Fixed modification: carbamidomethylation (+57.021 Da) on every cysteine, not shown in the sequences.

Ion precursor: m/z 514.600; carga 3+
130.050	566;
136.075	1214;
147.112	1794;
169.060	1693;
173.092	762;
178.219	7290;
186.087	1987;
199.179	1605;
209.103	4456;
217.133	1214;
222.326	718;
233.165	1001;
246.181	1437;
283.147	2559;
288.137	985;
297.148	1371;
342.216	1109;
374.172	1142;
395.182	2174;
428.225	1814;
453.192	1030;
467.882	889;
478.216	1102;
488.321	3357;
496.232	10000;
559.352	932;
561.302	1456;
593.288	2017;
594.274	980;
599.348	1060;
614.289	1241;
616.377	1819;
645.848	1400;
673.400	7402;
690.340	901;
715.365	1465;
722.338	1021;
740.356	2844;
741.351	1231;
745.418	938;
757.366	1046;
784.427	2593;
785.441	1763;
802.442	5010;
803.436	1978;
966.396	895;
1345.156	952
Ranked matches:
- AHWTPFEGQK[+114.0429]VK: almost certain, 99%
Mods: a diglycine remnant of ubiquitin on K10
Chemical formula: C71H104N20O19
Theoretical neutral mass: 1540.7787 Da
Cleavages seen: 10 of 11
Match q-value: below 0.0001
Species: Homo sapiens
Neutral mass: 1540.778 Da
Order not shown by the fragments: A1-H2
Fragment annotation:
147.112 y1
186.087 GQ internal
209.103 b2
246.181 y2
288.137 b5-18^2
297.148 b5^2
342.216 K[+114.0429]V internal
374.172 PFE internal
395.182 b3
428.225 GQK[+114.0429] internal
478.216 b4-18
488.321 y3
496.232 b4
593.288 b5
599.348 y4-17
616.377 y4
673.400 y5
722.338 b6-18
740.356 b6
784.427 y6-18
802.442 y6

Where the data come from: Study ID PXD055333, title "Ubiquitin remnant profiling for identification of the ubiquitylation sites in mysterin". The sample was obtained from Homo sapiens. Sample conditions: strain: HEK293T; material: cells; genotype: mysterin ATPase mutant (K2426A/K2775A) overexpression; extract: K-ε-GG ubiquitin remnant peptide enrichment. Cleaved with trypsin. Instrument = Orbitrap Fusion Lumos; fragmentation = HCD.